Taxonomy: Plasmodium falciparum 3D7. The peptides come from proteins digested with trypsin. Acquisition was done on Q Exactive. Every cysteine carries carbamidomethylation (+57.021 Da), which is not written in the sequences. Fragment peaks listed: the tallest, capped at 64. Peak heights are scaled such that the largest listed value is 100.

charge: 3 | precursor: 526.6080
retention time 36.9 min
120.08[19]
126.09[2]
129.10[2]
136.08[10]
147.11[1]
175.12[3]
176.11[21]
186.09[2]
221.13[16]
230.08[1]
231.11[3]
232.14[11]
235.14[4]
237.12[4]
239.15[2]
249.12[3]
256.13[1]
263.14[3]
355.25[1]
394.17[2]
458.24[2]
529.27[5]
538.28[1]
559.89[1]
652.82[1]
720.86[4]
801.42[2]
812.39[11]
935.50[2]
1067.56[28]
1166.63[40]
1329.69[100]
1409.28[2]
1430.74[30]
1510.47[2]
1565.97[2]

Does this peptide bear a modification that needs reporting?
None.

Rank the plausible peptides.
#1 FTYVVRPGEAPEGR: 0.99

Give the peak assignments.
136.08 -> Y immonium, 175.12 -> y1, 221.13 -> a2, 231.11 -> b2-H2O, 232.14 -> y2, 235.14 -> internal YV-CO, 249.12 -> b2, 263.14 -> internal YV, 355.25 -> internal VVR, 394.17 -> b3-H2O, 458.24 -> y4, 529.27 -> y5, 812.39 -> y8, 1067.56 -> y10, 1166.63 -> y11, 1329.69 -> y12, 1430.74 -> y13

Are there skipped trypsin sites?
No missed cleavages.

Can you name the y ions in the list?
y1, y2, y4, y5, y8, y10, y11, y12 and y13.

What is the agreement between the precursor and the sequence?
Theoretical m/z 526.6072; mass error +1.5 ppm.

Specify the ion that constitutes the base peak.
m/z 1329.69, ion y12, the last 12 residues (YVVRPGEAPEGR), charge 1+.